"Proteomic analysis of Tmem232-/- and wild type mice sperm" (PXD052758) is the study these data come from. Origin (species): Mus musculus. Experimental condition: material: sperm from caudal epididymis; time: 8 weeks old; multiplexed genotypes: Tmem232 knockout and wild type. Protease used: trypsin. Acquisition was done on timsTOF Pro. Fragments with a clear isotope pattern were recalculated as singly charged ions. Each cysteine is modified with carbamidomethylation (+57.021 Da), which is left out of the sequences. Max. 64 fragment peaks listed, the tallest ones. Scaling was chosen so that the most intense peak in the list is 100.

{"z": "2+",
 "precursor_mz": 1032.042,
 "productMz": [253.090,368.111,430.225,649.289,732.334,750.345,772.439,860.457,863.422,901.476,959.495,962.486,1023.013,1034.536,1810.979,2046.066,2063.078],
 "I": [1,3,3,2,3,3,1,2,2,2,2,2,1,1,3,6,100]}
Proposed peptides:
- HDDPALTLVAGLTSNKPADK | 90%
PTMs: none
Formula: C89H147N25O31
Theoretical neutral mass: 2062.0695 Da
Explained intensity: 20%
Backbone bonds with an ion: 9 of 19
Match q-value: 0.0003
Source protein: Pyridoxal-dependent decarboxylase domain-containing protein 1 (Pdxdc1, Q99K01)
Precursor neutral mass: 2062.069 Da
Peak labels: y4 = 430.225, b7 = 750.345, b3 = 368.111, y18 = 1810.979, b7-H2O = 732.334, b9 = 962.486, y8 = 860.457, b6 = 649.289, b8 = 863.422, b18++ = 901.476, precursor-H2O++ = 1023.013, b2 = 253.090